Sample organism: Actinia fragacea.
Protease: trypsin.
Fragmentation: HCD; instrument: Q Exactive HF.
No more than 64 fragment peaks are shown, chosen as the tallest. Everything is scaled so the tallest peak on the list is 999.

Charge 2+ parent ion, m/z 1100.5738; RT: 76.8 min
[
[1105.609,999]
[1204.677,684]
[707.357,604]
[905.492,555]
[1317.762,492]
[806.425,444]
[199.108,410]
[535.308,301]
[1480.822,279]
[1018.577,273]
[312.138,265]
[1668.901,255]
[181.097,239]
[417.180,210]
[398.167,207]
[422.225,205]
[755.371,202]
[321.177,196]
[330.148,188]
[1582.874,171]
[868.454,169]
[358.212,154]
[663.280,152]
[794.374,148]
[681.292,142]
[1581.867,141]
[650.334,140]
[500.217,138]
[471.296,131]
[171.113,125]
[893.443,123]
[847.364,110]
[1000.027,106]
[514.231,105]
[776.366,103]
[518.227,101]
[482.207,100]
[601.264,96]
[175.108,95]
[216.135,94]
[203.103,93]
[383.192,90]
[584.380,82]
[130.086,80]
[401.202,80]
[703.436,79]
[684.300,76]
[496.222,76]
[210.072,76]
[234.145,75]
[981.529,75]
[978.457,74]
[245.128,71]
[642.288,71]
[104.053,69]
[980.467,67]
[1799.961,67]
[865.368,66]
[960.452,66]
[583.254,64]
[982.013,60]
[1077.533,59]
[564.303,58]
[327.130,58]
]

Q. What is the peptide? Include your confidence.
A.
  TTPTMSTYLVSIVVGDLTSSK: near certain, 99%

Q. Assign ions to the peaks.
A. y_2 234.145; y_3 321.177; y_4 422.225; y_5 535.308; y_6 650.334; y_7 707.357; y_8 806.425; y_9 905.492; y_10 1018.577; y_11 1105.609; y_12 1204.677; y_13 1317.762; y_14 1480.822; y_15 1581.867; y_16 1668.901; b_2 203.103; b_4 401.202; y_1-NH3 130.086; y_2-H2O 216.135; b_4-H2O 383.192; b_5-H2O 514.231; b_6-H2O 601.264; b_8-H2O 865.368; b_9-H2O 978.457; b_10-H2O 1077.533; a_2 175.108; TP-CO internal 171.113; TP-H2O internal 181.097; TP internal 199.108; PTM-H2O internal 312.138; PTM internal 330.148; PTMS internal 417.180; PTMST internal 518.227; PTMSTY internal 681.292; imm M 104.053; y_15 M+1 1582.874

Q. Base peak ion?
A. It is y_11 at m/z 1105.609: the last 11 residues (SIVVGDLTSSK), charge 1+.